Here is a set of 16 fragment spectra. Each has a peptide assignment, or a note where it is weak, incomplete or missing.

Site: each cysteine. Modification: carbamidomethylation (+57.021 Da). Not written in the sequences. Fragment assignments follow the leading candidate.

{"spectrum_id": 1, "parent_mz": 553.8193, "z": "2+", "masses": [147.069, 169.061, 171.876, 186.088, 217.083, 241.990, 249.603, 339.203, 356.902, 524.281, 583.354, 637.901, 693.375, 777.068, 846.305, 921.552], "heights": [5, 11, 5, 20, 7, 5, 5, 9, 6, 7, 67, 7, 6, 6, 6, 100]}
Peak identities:
m/z 169.061: b(2)-NH3
m/z 186.088: b(2)
m/z 339.203: QPL internal
m/z 524.281: b(5)
m/z 583.354: y(6)
m/z 921.552: y(9)
What it could be: {"GQPLQPPGGKK": 0.60}

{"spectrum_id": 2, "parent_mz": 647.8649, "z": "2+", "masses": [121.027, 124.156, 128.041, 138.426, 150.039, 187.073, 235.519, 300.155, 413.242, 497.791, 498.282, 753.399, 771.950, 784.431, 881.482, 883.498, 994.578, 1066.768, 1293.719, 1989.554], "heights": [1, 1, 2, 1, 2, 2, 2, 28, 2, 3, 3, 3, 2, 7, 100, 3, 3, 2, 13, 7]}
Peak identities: none made
What it could be: no peptide assigned

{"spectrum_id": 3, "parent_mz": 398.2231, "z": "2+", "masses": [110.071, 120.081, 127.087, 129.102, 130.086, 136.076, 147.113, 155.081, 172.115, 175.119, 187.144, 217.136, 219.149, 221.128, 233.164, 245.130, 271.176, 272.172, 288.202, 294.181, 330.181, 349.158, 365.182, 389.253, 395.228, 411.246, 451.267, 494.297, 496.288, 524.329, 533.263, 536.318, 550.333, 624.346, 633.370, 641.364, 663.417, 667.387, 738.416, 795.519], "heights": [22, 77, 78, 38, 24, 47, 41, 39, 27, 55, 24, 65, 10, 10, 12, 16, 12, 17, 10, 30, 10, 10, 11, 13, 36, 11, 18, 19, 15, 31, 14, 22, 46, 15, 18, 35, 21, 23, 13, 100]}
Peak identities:
m/z 120.081: Imm-F
m/z 127.087: a(2)
m/z 129.102: y(1)-H2O
m/z 130.086: y(1)-NH3
m/z 147.113: y(1)
m/z 155.081: b(2)
m/z 294.181: y(2)
m/z 395.228: y(3)
m/z 494.297: y(4)
m/z 641.364: y(5)
m/z 738.416: y(6)
What it could be: {"GPFVTFK": 0.98}
Molecular formula: C40H58N8O9
Mass error: -1.3 ppm
Residues whose order the peaks leave open: none

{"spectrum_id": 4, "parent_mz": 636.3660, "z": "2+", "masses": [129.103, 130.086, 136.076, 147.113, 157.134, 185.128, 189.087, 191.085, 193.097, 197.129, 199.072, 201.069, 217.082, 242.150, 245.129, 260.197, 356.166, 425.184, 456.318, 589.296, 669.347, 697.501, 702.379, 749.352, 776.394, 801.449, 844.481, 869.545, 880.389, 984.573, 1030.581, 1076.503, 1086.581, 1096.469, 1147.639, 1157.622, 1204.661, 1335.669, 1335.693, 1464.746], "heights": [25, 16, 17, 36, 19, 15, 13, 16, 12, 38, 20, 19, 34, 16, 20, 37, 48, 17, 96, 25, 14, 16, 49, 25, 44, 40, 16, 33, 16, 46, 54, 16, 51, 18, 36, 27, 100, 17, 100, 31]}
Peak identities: none made
What it could be: no confident match

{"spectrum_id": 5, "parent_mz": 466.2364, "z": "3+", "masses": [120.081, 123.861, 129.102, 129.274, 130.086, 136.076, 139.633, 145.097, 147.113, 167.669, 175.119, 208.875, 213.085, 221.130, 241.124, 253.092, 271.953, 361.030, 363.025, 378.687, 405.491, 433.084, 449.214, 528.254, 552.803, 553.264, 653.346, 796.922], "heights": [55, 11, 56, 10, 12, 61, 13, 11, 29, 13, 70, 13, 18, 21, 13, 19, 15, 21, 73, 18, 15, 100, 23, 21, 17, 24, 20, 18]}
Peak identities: none made
What it could be: unidentified

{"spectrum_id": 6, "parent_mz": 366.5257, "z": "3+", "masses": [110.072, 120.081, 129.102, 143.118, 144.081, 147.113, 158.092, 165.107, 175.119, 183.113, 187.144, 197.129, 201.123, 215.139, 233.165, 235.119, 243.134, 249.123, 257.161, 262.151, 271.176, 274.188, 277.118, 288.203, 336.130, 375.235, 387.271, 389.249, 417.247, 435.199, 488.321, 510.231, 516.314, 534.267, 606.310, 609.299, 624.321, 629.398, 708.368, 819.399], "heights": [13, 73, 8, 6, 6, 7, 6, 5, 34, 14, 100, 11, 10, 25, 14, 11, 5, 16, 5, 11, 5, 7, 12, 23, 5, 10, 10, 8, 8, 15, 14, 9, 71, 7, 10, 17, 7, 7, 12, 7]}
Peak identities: none made
What it could be: not identified

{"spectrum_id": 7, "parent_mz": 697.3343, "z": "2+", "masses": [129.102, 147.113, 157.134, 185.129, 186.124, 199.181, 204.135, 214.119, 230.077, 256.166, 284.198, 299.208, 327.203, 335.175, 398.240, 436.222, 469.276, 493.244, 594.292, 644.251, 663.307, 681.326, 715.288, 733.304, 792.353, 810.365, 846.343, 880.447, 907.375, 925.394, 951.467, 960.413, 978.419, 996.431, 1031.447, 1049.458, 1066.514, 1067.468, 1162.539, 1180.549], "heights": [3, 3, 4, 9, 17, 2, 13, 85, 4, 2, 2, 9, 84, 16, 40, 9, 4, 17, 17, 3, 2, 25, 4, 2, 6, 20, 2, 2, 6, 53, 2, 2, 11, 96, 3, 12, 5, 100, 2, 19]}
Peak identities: none made
What it could be: no peptide assigned

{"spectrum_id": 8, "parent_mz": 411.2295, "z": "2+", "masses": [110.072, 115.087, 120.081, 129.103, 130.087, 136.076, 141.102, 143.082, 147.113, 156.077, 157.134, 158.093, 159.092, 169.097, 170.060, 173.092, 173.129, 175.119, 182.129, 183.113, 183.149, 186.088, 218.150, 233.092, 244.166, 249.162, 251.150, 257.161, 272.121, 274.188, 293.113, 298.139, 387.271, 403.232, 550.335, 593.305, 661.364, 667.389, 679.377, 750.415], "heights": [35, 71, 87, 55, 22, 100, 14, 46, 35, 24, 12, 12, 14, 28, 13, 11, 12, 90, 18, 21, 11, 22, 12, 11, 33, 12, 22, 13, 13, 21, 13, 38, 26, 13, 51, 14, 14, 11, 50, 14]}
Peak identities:
m/z 115.087: a(2)
m/z 136.076: Imm-Y
m/z 143.082: b(2)
m/z 158.093: y(1)-NH3
m/z 175.119: y(1)
m/z 257.161: y(2)-NH3
m/z 272.121: b(3)
m/z 274.188: y(2)
m/z 293.113: EY internal
m/z 387.271: y(3)
m/z 550.335: y(4)
m/z 661.364: y(5)-H2O
m/z 679.377: y(5)
m/z 750.415: y(6)
What it could be: {"AAEYLVR": 0.95}
Molecular formula: C37H60N10O11
Mass error: +0.2 ppm
Residues whose order the peaks leave open: none

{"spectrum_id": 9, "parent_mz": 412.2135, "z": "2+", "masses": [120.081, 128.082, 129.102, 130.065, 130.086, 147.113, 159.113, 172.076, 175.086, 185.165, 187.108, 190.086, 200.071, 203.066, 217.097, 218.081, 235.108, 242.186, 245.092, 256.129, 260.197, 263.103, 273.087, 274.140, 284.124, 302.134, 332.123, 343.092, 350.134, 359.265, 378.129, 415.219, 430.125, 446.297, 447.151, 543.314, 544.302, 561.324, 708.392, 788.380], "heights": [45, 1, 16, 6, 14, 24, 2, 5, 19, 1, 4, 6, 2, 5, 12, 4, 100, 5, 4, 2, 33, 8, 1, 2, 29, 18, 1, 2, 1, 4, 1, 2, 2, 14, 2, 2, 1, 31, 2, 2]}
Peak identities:
m/z 120.081: Imm-F
m/z 129.102: y(1)-H2O
m/z 130.086: y(1)-NH3
m/z 147.113: y(1)
m/z 159.113: SV-CO internal
m/z 187.108: SV internal
m/z 203.066: DS internal
m/z 235.108: a(2)
m/z 242.186: y(2)-H2O
m/z 245.092: b(2)-H2O
m/z 260.197: y(2)
m/z 263.103: b(2)
m/z 284.124: DSV-H2O internal
m/z 302.134: DSV internal
m/z 350.134: a(3)
m/z 359.265: y(3)
m/z 378.129: b(3)
m/z 415.219: DSVL internal
m/z 446.297: y(4)
m/z 447.151: b(4)-H2O
m/z 543.314: y(5)-H2O
m/z 544.302: y(5)-NH3
m/z 561.324: y(5)
m/z 708.392: y(6)
What it could be: {"DFDSVLK": 0.95}
Molecular formula: C37H58N8O13
Mass error: +0.1 ppm
Residues whose order the peaks leave open: none

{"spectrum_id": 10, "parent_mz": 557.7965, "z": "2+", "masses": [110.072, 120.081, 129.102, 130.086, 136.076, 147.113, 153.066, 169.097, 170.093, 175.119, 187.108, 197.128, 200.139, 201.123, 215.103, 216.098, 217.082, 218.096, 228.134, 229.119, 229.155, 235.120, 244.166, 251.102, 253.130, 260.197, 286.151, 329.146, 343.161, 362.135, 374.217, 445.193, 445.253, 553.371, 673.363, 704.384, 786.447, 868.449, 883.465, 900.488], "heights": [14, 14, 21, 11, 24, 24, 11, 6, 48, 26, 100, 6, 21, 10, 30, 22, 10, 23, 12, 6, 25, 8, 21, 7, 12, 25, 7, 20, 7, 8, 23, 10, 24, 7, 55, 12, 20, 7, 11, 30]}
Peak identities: none made
What it could be: no confident match

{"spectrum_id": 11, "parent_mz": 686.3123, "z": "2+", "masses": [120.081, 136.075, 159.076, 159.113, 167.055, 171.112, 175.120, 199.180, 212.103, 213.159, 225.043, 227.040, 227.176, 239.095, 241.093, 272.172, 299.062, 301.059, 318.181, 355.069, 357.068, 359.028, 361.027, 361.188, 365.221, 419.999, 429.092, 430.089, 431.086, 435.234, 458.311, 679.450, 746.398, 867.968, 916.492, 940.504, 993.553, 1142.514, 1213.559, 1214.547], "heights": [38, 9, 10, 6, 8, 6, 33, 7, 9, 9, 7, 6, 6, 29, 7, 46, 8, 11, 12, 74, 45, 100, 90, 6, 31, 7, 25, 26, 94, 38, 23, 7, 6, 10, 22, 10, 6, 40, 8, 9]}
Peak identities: none made
What it could be: unknown

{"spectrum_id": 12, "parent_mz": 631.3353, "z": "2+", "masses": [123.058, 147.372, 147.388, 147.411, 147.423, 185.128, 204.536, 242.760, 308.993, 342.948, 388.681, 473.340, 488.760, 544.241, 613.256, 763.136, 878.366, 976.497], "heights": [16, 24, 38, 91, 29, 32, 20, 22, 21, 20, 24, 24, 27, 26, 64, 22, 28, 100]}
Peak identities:
m/z 185.128: b(2)
m/z 488.760: y(9)^2+
m/z 976.497: y(9)
What it could be: {"ALTPTSTQTVDK": 0.60}

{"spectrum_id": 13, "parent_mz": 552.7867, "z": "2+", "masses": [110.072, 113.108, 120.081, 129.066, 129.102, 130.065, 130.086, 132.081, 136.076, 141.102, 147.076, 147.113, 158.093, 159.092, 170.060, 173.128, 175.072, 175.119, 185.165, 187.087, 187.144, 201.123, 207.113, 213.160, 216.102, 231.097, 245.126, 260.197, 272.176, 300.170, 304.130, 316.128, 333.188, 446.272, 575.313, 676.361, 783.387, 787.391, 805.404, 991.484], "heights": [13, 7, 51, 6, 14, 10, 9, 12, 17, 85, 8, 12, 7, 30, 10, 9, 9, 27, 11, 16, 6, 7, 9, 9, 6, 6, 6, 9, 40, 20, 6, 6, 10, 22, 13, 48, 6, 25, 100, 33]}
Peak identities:
m/z 158.093: y(1)-NH3
m/z 159.092: Imm-W
m/z 175.119: y(1)
m/z 231.097: ET internal
m/z 245.126: y(2)-NH3
m/z 272.176: a(2)
m/z 300.170: b(2)
m/z 316.128: WE internal
m/z 333.188: y(3)
m/z 446.272: y(4)
m/z 575.313: y(5)
m/z 676.361: y(6)
m/z 787.391: y(7)-H2O
m/z 805.404: y(7)
m/z 991.484: y(8)
What it could be: {"IWETELASR": 0.99}
Molecular formula: C49H77N13O16
Mass error: -2.1 ppm
Residues whose order the peaks leave open: A7-S8

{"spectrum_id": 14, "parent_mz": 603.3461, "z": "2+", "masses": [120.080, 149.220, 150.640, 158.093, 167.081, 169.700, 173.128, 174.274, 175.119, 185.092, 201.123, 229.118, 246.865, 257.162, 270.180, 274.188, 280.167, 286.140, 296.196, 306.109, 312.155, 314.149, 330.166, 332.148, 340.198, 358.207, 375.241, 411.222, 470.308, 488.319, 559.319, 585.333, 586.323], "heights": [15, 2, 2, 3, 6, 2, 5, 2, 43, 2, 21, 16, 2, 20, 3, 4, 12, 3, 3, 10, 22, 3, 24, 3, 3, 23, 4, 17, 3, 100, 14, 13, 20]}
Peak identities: none made
What it could be: not identified

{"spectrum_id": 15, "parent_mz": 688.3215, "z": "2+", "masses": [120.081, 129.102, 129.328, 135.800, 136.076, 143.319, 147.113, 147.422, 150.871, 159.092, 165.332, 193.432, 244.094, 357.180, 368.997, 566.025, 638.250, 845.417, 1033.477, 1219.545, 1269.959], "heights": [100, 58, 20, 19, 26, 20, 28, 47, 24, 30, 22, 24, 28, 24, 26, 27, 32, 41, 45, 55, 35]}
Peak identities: none made
What it could be: not identified

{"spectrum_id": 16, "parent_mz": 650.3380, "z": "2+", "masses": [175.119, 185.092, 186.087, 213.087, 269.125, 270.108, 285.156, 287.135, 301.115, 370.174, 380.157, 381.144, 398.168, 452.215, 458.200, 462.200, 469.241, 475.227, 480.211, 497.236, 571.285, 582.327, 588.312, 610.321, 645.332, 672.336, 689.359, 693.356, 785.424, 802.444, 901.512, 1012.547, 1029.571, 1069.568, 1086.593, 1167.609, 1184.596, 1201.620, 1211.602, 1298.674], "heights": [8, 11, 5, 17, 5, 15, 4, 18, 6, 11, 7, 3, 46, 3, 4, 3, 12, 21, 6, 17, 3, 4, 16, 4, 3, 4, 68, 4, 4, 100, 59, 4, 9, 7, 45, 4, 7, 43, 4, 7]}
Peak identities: none made
What it could be: unidentified

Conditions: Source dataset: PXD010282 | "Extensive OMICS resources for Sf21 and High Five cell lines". Species in the dataset: Spodoptera frugiperda and Trichoplusia ni. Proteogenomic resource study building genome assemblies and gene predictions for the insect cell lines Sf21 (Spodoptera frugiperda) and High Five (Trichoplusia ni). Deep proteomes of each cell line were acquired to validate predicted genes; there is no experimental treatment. The proteins underwent trypsin digestion. Multiply charged fragments may be listed at their singly charged m/z, since the data were charge-deconvoluted.